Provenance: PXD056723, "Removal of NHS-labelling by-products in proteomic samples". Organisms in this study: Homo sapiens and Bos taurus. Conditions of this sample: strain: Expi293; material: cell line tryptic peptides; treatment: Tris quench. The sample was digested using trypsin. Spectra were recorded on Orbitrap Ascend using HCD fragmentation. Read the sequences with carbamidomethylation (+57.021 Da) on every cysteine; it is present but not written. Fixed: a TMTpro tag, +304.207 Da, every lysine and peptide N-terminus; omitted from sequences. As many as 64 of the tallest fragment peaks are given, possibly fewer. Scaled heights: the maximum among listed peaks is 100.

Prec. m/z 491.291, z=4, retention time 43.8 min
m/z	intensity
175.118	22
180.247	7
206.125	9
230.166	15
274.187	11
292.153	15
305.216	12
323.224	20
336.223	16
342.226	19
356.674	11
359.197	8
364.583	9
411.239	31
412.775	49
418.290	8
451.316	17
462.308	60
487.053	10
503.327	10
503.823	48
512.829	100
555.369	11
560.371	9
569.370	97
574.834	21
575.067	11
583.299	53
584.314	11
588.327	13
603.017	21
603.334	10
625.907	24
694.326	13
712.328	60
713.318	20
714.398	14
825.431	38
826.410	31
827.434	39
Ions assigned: y1 = 175.118, y3 2+ = 206.125, y2 = 274.187, y5 2+ = 292.153, y6 2+ = 356.674, y3 = 411.239, b2 2+ = 412.775, b3 2+ = 462.308, b4-H2O 2+ = 503.823, b4 2+ = 512.829, b5-H2O 2+ = 560.371, b5 2+ = 569.370, y5 = 583.299, b6 2+ = 625.907, y6-H2O = 694.326, y6 = 712.328, y7 = 825.431
Peptide call: SKVTLLEGDHVR (99%)
PTMs: only the fixed ones; Chemical formula: C74[13C]14H150N20[15N]4O25; Monoisotopic mass: 1961.1555 Da; Neutral mass: 1961.135 Da; Residues whose order the peaks leave open: S1-K2, G8-D9